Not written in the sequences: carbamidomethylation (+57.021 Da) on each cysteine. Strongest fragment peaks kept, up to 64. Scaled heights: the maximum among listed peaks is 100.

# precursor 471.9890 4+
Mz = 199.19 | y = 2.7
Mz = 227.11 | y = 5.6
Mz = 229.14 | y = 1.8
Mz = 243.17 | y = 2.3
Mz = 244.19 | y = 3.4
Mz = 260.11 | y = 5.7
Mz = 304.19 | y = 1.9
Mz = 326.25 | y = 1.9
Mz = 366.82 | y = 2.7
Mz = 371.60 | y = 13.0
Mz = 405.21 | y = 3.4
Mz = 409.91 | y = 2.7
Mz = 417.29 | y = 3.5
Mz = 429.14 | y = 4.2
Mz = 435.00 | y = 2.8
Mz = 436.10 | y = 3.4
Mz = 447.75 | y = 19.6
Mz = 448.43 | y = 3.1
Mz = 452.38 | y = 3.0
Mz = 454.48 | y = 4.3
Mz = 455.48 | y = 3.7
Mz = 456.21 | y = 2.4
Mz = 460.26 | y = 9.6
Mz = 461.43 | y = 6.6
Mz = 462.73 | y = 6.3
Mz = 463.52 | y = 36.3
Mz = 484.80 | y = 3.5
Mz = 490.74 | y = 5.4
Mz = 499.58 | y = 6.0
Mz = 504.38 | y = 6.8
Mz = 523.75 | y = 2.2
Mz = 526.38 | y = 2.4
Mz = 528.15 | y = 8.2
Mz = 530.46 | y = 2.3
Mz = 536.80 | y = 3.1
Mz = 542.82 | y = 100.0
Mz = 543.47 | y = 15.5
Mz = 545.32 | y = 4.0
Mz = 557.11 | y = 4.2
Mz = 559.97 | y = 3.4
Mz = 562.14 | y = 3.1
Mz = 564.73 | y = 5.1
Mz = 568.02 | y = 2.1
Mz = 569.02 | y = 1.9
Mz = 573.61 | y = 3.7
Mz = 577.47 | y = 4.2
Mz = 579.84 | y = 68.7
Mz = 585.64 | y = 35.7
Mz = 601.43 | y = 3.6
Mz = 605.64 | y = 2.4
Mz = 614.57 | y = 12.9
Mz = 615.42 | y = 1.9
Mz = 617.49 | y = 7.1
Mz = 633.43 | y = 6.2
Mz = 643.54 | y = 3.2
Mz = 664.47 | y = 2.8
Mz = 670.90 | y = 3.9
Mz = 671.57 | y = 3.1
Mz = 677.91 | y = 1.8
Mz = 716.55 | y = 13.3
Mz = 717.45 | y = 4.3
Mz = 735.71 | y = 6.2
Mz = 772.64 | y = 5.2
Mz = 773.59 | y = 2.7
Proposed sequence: MQGVEIDDKHVEVMVR
Confidence: 99%
Not ruled out: nothing close
Modified residues: none | Calculated mass: 1883.9234 Da | Matched intensity: 41% | Protein match: DNA-directed RNA polymerase subunit beta' (rpoC, P60284) | Residues: 1061-1076 | Taxon: Staphylococcus aureus | Measured neutral mass: 1883.927 Da | Residues whose order the peaks leave open: G3-E5, D8-V11, M14-R16
Peaks accounted for:
260.11	b2+
371.60	y9+++
405.21	y3+
447.75	y11+++
504.38	y4+
528.15	b5-NH3+
542.82	y14+++
545.32	b5+
585.64	y15+++
614.57	y10++
633.43	y5+

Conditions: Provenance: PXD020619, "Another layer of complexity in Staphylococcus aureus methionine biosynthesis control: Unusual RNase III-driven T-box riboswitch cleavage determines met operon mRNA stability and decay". Derived from Staphylococcus aureus subsp. aureus str. Newman. Digestion of the proteins employed trypsin. The method of fragmentation was CID. Low-resolution MS/MS; allow 0.5 m/z on fragment masses.